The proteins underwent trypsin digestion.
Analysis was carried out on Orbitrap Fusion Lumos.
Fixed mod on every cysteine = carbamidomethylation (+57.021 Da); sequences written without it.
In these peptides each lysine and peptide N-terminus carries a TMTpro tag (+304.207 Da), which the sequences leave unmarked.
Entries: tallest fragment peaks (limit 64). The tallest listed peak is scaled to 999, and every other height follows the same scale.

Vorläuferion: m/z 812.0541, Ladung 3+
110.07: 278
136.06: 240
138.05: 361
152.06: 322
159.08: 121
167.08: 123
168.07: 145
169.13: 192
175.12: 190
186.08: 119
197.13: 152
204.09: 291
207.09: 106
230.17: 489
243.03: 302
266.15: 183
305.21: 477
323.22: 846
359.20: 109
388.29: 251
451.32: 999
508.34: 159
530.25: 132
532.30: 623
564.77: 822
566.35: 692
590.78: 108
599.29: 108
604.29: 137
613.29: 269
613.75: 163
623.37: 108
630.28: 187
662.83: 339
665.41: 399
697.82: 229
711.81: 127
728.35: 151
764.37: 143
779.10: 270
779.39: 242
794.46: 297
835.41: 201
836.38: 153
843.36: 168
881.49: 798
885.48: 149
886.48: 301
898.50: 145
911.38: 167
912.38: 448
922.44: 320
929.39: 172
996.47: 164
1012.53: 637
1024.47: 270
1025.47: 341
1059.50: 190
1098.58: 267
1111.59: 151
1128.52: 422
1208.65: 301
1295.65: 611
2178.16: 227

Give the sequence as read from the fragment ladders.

Precursor m/z 812.0541 at 3+ works out to 2433.140 Da neutral mass.

Reading from the C-terminal end, the y series starts at water plus a proton (19.018):
y1 451.32: +432.30 = K(+304.21)
y2 566.35: +115.03 = D
y3 665.41: +99.06 = V
y4 794.46: +129.05 = E
y5 881.49: +87.03 = S
y6 1012.53: +131.04 = M
y7 1111.59: +99.06 = V
y8 1208.65: +97.06 = P
Delta (MH+ - last y): 1225.50 = a gap, left open

b ions read from the N-terminal end; the starting point is a proton (1.007):
b 764.37: +763.36 = a gap, left open
b 835.41: +71.04 = A
b 922.44: +87.03 = S
b 1059.50: +137.06 = H

b 1059.50 plus y 1208.65 differs from the neutral mass plus two protons by 167.01 = S(+79.97)

The steps fix <763.36>ASHS(ph)PVMSEVDK, where a mass stands for residues that they leave open.

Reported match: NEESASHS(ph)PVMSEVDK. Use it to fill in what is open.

(tmtpro)-NEES weighs 763.367, for the gap of 763.36.
Its calculated mass is 2433.138 Da, and the precursor gives 2433.140.

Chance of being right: 0.99
Peaks accounted for: 110.07 is imm H | 159.08 is int(SA) | 169.13 is int(PV-CO) | 197.13 is int(PV) | 305.21 is intact tag | 451.32 is y1 | 530.25 is b7(2+) | 564.77 is b8-H3PO4(2+) | 566.35 is y2 | 613.29 is b9-H3PO4(2+) | 613.75 is b8(2+) | 662.83 is b10-H3PO4(2+) | 665.41 is y3 | 711.81 is b10(2+) | 728.35 is b11-H3PO4(2+) | 764.37 is b4 | 779.39 is prec-H3PO4(3+) | 794.46 is y4 | 835.41 is b5 | 836.38 is b13-H3PO4(2+) | 881.49 is y5 | 922.44 is b6 | 1012.53 is y6 | 1059.50 is b7 | 1111.59 is y7 | 1128.52 is b8-H3PO4 | 1208.65 is y8